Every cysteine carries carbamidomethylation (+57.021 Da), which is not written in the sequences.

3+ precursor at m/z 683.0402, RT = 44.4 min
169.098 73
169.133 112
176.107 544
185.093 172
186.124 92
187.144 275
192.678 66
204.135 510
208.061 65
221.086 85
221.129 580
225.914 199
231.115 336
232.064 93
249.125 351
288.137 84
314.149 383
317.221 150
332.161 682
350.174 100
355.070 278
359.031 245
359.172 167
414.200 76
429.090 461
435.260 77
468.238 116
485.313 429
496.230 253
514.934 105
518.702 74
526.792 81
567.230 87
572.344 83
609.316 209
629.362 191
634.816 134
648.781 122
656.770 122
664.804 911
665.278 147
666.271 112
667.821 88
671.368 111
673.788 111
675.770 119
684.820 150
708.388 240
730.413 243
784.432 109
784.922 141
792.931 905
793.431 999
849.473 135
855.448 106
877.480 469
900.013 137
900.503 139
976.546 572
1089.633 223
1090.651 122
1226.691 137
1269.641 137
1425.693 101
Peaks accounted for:
- 204.14: y2 +GK
- 317.22: y3 +I
- 485.31: y5 +PA
- 572.34: y6 +S
- 629.36: y7 +G
- 730.41: y8 +T
- 877.48: y9 +F
- 976.55: y10 +V
- 1089.63: y11 +I
- 1226.69: y12 +H
- 792.93: y15++ +PFN
- 849.47: y16++ +L
- 900.01: y17++ +T
- 249.13: b2 +FT
- 350.17: b3 +T
- 186.12: y2-H2O
- 784.43: y15-NH3++
- 231.12: b2-H2O
- 332.16: b3-H2O
- 221.13: a2
- 169.10: internal-PA
- 185.09: internal-SP
- 359.17: internal-PFN
- 496.23: internal-PFNH
- 609.32: internal-PFNHI
- 708.39: internal-PFNHIV
- 793.43: y15++ 13C
Suggested sequence: FTTLPFNHIVFTGSPAIGK
ID confidence: near certain
Elemental formula: C98H147N23O25; Theoretical neutral mass: 2046.0938 Da; Error: +2.4 ppm; Share of listed intensity explained: 57%; Bonds covered: 13 of 18

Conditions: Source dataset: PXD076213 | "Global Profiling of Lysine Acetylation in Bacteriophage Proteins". The study profiles lysine acetylation across the proteome of the Acinetobacter baumannii phage vB_AbaM_DLP3. It compares purified phage particles with phage-infected host cells sampled 15 minutes after infection, and tests several protein solubilisation methods (urea, RapiGest, deoxycholate) to improve coverage. For digestion, trypsin was used. Acquisition: HCD on Q Exactive HF.